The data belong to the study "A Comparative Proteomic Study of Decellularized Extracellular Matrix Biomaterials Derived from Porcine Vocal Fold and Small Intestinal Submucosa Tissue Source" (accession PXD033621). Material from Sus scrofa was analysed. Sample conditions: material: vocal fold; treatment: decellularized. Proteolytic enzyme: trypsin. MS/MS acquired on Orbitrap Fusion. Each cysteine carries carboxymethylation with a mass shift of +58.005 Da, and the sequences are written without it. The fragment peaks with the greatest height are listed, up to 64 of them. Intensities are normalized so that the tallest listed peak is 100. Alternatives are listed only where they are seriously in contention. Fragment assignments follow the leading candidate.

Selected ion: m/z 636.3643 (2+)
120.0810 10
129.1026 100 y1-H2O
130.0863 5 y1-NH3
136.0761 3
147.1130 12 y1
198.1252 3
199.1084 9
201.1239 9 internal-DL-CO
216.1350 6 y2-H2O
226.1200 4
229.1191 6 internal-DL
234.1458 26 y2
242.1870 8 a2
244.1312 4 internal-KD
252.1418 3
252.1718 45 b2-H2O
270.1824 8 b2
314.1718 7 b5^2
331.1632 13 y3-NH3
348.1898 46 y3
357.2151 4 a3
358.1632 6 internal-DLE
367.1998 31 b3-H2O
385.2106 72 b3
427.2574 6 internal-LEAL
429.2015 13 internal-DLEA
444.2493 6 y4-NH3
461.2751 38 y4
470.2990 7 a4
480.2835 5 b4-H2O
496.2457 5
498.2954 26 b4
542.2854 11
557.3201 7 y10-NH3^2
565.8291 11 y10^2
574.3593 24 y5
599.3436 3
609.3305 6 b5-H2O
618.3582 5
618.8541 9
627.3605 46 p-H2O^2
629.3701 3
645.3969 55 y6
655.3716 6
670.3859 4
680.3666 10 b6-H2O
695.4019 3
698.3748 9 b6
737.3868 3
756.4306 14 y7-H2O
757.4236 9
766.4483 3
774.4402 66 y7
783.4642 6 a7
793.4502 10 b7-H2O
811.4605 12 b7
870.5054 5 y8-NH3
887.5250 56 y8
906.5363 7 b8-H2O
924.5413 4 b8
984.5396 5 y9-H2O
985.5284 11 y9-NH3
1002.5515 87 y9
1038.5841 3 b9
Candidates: {"(+27.99)-LKDLEALLNSK": "90%"}
Formula: C56H98N14O19
Precursor error: +0.6 ppm
Backbone bonds with an ion: 10 of 10
Measured neutral mass: 1270.714 Da
Order taken from the database: none